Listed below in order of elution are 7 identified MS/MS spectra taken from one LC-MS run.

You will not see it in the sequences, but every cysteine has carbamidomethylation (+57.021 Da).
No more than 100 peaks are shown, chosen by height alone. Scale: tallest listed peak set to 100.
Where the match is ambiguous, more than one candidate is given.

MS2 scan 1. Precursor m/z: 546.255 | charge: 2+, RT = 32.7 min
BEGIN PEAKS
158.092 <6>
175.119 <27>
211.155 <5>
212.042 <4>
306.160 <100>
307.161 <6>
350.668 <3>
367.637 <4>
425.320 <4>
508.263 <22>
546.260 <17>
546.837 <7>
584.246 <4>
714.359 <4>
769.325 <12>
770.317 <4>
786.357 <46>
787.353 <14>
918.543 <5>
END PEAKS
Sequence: RVHDYDMR 90%
Elemental formula: C45H70N16O14S; Share of listed intensity explained: 82%; Cleavages seen: 3 of 7; Observed mass: 1090.495 Da
Peak labels: y1-NH3 158.092, y1 175.119, y2 306.160, y2 iso1 307.161, b4 508.263, p^2 546.260, y4 584.246, b6-NH3 769.325, b6 786.357

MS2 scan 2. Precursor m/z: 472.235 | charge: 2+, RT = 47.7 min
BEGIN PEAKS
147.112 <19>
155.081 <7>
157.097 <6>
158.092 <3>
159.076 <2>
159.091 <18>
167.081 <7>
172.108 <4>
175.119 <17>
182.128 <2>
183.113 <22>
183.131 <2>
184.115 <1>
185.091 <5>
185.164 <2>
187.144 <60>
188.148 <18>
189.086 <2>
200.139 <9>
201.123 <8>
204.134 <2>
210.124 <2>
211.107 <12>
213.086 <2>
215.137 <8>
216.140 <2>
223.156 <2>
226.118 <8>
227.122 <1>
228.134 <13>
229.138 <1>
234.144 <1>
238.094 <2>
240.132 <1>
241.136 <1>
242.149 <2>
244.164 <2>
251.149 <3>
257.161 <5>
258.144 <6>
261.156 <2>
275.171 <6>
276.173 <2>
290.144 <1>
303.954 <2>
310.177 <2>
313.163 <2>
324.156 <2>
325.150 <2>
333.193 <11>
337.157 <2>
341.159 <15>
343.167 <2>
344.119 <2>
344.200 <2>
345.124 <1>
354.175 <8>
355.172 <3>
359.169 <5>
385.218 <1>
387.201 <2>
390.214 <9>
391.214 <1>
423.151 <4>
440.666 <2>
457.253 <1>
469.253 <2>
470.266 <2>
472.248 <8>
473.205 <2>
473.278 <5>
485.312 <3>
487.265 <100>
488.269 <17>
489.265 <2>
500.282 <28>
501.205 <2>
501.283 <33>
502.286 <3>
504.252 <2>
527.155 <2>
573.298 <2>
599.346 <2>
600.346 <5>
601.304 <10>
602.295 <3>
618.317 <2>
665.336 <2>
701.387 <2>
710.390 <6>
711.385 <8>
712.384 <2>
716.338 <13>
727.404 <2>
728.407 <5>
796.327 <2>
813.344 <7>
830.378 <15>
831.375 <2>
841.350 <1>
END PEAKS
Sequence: LNNDPGWK 99%
Elemental formula: C42H62N12O13; Share of listed intensity explained: 40%; Cleavages seen: 7 of 7; Observed mass: 942.455 Da
Peak labels: y1 147.112, imm W 159.091, a2 200.139, b2-H2O 210.124, b2-NH3 211.107, b2 228.134, b2 iso1 229.138, b3-NH3 325.150, y2 333.193, int PGW 341.159, int NND 344.119, y3 390.214, y3 iso1 391.214, y4-H2O 469.253, y4 487.265, y4 iso1 488.269, y5 602.295, y6 716.338, y7-NH3 813.344, y7 830.378, y7 iso1 831.375

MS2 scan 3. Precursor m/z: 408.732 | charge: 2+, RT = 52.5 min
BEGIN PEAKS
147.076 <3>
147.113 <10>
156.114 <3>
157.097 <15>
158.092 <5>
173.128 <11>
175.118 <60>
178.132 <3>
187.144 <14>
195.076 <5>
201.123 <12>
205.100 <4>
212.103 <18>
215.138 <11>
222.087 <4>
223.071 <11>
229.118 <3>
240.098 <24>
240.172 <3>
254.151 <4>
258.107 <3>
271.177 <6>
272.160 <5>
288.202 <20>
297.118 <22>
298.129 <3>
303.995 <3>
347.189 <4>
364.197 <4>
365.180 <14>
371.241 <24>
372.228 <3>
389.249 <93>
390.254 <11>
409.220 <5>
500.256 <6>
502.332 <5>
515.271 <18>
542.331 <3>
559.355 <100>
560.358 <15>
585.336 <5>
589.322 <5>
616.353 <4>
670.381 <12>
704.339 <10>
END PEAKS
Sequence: EQGITLR 99%
Elemental formula: C34H61N11O12; Share of listed intensity explained: 70%; Cleavages seen: 5 of 6; Observed mass: 815.449 Da
Peak labels: y1-NH3 158.092, y1 175.118, int IT-CO 187.144, int IT 215.138, b2-H2O 240.098, int GIT-H2O 254.151, b2 258.107, y2-NH3 271.177, int GIT 272.160, y2 288.202, b3-H2O 297.118, y3-H2O 371.241, y3 389.249, y3 iso1 390.254, y4 502.332, y5-NH3 542.331, y5 559.355, y5 iso1 560.358, y6-NH3 670.381

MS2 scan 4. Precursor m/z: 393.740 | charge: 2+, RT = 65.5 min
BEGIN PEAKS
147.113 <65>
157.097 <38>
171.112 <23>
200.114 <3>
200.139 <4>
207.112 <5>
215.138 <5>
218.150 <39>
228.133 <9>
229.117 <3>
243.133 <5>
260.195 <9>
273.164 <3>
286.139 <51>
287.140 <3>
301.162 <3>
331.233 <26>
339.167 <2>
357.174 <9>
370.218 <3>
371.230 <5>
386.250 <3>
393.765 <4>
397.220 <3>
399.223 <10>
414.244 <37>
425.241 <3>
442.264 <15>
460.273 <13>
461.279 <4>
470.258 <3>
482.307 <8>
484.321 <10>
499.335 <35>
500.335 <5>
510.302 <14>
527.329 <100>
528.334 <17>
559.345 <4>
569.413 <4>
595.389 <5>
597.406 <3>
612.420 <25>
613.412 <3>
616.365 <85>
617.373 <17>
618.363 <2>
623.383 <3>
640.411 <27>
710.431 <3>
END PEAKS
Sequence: GLGVEIAK 99%
Elemental formula: C35H63N9O11; Share of listed intensity explained: 47%; Cleavages seen: 6 of 7; Observed mass: 785.465 Da
Peak labels: y1 147.113, b2 171.112, a3 200.139, y2 218.150, b3 228.133, int GVE 286.139, int GVE iso1 287.140, y3 331.233, int LGVE 399.223, y4-H2O 442.264, y4 460.273, y4 iso1 461.279, y5 559.345, y6 616.365, y6 iso1 617.373

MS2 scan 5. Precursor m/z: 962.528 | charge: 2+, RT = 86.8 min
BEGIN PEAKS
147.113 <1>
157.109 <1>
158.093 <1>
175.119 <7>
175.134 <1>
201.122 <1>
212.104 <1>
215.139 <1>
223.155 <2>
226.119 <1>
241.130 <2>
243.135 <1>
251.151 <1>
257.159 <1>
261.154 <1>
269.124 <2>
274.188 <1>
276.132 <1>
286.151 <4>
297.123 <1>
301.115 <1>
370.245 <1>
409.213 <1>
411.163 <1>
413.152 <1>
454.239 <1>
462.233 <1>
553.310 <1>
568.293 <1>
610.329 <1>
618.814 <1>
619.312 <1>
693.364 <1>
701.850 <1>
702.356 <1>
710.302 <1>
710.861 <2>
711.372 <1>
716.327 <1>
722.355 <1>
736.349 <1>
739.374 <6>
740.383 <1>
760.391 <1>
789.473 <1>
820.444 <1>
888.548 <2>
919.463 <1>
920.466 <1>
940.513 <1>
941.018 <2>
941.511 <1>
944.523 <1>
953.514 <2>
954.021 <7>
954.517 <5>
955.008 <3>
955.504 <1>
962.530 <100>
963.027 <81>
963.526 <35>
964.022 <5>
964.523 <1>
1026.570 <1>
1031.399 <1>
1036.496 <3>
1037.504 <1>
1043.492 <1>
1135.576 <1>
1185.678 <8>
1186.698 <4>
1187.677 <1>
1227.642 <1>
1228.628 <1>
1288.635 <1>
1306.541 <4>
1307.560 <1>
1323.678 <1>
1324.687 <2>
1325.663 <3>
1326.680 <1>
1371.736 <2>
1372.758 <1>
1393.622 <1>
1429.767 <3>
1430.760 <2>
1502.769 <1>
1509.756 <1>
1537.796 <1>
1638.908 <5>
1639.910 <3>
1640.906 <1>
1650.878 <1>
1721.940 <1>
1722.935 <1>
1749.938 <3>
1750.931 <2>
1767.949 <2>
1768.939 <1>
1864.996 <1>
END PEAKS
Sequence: REPAVGEPAEVTTTVLVR 99%
Elemental formula: C83H142N24O28; Share of listed intensity explained: 84%; Cleavages seen: 12 of 17; Observed mass: 1923.041 Da
Peak labels: y1-H2O 157.109, y1-NH3 158.093, y1 175.119, int VT 201.122, y2-NH3 257.159, b2-NH3 269.124, y2 274.188, b2 286.151, y3-NH3 370.245, b4 454.239, b5 553.310, b11^2 568.293, b6 610.329, b12^2 618.814, b12^2 iso1 619.312, b14-H2O^2 710.861, b7-NH3 722.355, b7 739.374, b7 iso1 740.383, b15-H2O^2 760.391, y7 789.473, y8 888.548, p-H2O^2 953.514, p-NH3^2 954.021, p-NH3^2 iso1 954.517, p^2 962.530, p^2 iso1 963.027, p^2 iso2 963.526, p^2 iso3 964.022, b10 1036.496, b10 iso1 1037.504, b11 1135.576, y11 1185.678, y13 1371.736, b15 1537.796, y16 1638.908, y16 iso1 1639.910, y16 iso2 1640.906, b16 1650.878, a17 1721.940, a17 iso1 1722.935, b17 1749.938, b17 iso1 1750.931, y17 1767.949, y17 iso1 1768.939

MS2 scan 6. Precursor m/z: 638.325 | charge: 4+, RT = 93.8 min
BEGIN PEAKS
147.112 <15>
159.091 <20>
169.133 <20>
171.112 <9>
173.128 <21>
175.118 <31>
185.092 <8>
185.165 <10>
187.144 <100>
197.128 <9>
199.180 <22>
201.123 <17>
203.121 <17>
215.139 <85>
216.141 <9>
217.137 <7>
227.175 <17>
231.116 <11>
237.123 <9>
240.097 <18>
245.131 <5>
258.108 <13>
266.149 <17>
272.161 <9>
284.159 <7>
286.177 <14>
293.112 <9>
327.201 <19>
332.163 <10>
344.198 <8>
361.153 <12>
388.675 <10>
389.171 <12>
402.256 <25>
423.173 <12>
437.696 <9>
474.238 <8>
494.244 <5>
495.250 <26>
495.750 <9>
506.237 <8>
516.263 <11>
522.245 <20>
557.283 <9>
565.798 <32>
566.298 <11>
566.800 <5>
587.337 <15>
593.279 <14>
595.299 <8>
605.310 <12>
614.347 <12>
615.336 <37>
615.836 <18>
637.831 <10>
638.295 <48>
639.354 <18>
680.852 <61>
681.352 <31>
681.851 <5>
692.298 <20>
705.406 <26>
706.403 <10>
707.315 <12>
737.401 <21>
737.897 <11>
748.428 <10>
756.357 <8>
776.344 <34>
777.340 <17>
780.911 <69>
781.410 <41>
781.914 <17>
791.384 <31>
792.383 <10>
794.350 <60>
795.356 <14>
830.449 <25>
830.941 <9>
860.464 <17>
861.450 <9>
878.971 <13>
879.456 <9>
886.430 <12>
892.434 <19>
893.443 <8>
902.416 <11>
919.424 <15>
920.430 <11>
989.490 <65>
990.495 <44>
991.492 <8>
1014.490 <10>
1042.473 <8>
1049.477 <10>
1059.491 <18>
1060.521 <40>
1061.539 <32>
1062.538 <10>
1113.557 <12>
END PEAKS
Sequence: NGNHVANSPVSIMVVQSEIGDARR 99%
Elemental formula: C105H176N36O36S; Share of listed intensity explained: 41%; Cleavages seen: 15 of 23; Observed mass: 2549.271 Da
Peak labels: y1 175.118, int SPV-H2O 266.149, int SPV 284.159, int VVQ 327.201, int SIM 332.163, y6^2 344.198, b8-H2O^2 388.675, b8-NH3^2 389.171, y3 402.256, b4 423.173, b9-NH3^2 437.696, a5 494.244, y9^2 516.263, b5 522.245, y5-NH3 557.283, y10^2 565.798, y10^2 iso1 566.298, y10^2 iso2 566.800, b6 593.279, y11^2 615.336, y11^2 iso1 615.836, y12^2 680.852, y12^2 iso1 681.352, y12^2 iso2 681.851, b7 707.315, y13^2 737.401, y13^2 iso1 737.897, b8-H2O 776.344, y14^2 780.911, y14^2 iso1 781.410, y14^2 iso2 781.914, b8 794.350, b8 iso1 795.356, y15^2 830.449, y16^2 878.971, y8-NH3 886.430, y9-NH3 1014.490, b11-H2O 1059.491, y10-NH3 1113.557

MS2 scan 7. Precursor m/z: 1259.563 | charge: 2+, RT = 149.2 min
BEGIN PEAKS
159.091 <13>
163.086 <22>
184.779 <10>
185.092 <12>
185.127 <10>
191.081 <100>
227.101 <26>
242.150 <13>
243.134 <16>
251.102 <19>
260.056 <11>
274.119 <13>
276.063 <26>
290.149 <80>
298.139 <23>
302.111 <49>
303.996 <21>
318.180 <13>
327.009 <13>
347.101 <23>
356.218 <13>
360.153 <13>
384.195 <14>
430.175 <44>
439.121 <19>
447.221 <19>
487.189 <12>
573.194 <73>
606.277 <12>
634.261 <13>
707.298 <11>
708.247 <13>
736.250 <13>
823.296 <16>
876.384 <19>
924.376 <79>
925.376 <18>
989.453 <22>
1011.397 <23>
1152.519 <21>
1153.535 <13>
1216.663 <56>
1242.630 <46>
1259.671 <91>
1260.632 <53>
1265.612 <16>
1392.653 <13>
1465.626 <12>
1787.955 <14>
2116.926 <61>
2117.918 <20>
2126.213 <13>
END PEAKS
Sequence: DWQGFLELYLQNSPEACDYGL 90%
Elemental formula: C114H160N26O37S; Share of listed intensity explained: 37%; Cleavages seen: 10 of 20; Observed mass: 2517.111 Da
Peak labels: imm W 159.091, a2 274.119, int PEA 298.139, b2 302.111, int GFL 318.180, int ACD 347.101, int LEL 356.218, b3 430.175, int GFLE 447.221, b4 487.189, int PEACD 573.194, b5 634.261, b7 876.384, y8 924.376, y8 iso1 925.376, b8 989.453, y9 1011.397, b9 1152.519, b10 1265.612

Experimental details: The material is from Homo sapiens. The proteins were cleaved with trypsin. Mass spectrometer used: Q Exactive HF.